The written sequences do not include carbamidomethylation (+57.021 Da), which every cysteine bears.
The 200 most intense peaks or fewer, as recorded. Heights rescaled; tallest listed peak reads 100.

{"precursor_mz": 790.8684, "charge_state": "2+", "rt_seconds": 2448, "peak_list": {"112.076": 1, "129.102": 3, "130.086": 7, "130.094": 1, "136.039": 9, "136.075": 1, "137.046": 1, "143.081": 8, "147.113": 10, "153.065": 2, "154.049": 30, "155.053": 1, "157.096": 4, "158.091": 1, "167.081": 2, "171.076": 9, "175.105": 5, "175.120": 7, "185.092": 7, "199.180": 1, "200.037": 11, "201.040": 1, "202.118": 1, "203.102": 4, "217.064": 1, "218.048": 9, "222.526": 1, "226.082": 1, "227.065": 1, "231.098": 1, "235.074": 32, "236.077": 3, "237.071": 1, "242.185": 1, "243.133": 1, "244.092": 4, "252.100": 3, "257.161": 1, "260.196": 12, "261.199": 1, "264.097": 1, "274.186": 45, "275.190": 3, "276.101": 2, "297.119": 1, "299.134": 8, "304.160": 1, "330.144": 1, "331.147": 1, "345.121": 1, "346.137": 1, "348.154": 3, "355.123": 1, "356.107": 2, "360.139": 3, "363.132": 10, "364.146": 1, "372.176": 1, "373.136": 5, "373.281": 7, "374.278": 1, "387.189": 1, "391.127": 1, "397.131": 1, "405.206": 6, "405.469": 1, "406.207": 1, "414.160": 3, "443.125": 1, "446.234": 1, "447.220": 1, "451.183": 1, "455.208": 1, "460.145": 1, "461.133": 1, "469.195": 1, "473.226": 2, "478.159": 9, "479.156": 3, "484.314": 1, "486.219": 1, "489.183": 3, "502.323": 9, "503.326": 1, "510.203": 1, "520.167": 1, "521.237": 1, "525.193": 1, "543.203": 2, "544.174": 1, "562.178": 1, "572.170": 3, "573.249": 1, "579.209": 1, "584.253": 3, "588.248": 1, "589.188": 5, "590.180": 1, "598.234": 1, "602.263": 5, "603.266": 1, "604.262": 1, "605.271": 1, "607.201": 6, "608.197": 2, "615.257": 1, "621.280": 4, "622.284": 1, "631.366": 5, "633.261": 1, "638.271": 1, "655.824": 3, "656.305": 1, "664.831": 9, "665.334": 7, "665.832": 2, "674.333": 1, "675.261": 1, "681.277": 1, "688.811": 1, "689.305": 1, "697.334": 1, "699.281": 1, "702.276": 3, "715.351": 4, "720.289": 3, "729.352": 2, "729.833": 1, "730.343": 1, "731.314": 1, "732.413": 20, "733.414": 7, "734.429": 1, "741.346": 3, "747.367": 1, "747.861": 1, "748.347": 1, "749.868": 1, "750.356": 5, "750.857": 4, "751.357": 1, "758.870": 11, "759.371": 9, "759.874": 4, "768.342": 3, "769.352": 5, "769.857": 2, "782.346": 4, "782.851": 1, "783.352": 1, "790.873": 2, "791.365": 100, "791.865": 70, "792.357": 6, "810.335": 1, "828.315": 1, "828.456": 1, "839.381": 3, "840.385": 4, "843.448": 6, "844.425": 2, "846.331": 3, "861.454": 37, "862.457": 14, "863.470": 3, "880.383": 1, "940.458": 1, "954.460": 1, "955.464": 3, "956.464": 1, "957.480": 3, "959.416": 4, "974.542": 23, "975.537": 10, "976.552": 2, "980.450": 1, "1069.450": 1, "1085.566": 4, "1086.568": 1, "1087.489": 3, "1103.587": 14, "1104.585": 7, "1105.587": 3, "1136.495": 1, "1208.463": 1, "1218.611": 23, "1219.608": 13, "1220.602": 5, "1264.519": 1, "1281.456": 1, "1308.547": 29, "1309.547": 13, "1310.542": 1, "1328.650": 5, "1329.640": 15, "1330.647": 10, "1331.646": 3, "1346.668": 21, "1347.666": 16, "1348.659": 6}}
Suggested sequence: SM[Oxidation]QDEIETEEIIK (confidence 99%)
Molecular formula: C65H109N15O28S
Matched intensity: 48%
Cleavages seen: 11 of 12
Protein match: 5-formyltetrahydrofolate cyclo-ligase (MTHFS, P49914)
Residues: 57-69
Order not shown by the fragments: S1-M2
Fragment ions: 861.454 is y7; 235.074 is b2; 1218.611 is y10; 974.542 is y8; 1346.668 is y11; 732.413 is y6; 1347.666 is y11 iso1; 1329.640 is y11-NH3; 862.457 is y7 iso1; 1103.587 is y9; 1219.608 is y10 iso1; 260.196 is y2; 758.870 is p-CH4SO++; 975.537 is y8 iso1; 1330.647 is y11-NH3 iso1; 363.132 is b3; 147.113 is y1; 171.076 is b2-CH4SO; 664.831 is y11-H2O++; 759.371 is p-CH4SO++ iso1; 502.323 is y4; 478.159 is b4; 299.134 is b3-CH4SO; 130.086 is y1-NH3; 665.334 is y11-H2O++ iso1; 1104.585 is y9 iso1; 373.281 is y3; 733.414 is y6 iso1; 607.201 is b5; 843.448 is y7-H2O; 1348.659 is y11 iso2; 1220.602 is y10 iso2; 1328.650 is y11-H2O; 373.136 is int QDE; 631.366 is y5; 589.188 is b5-H2O; 759.874 is p-CH4SO++ iso2; 1085.566 is y9-H2O; 203.102 is int ET-CO; 244.092 is int QD; 129.102 is y1-H2O; 489.183 is int ETEE; 720.289 is b6; 414.160 is b4-CH4SO; 360.139 is int ETE; 702.276 is b6-H2O; 1331.646 is y11-NH3 iso2; 236.077 is b2 iso1; 1105.587 is y9 iso2; 790.873 is p++; 473.226 is int EIET; 276.101 is int M[Oxidation]Q; 665.832 is y11-H2O++ iso2; 844.425 is y7-NH3; 543.203 is b5-CH4SO; 460.145 is b4-H2O; 590.180 is b5-NH3; 372.176 is int EIE; 461.133 is b4-NH3; 503.326 is y4 iso1; 1208.463 is b10; 1086.568 is y9-H2O iso1; 391.127 is int M[Oxidation]QD; 486.219 is int QDEI; 243.133 is int EI; 355.123 is int QDE-H2O; 217.064 is b2-H2O; 242.185 is y2-H2O; 345.121 is b3-H2O; 520.167 is int M[Oxidation]QDE; 579.209 is a5; 261.199 is y2 iso1; 484.314 is y4-H2O; 231.098 is int ET

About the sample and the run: Sample from Homo sapiens. Tandem mass spectra were obtained by HCD.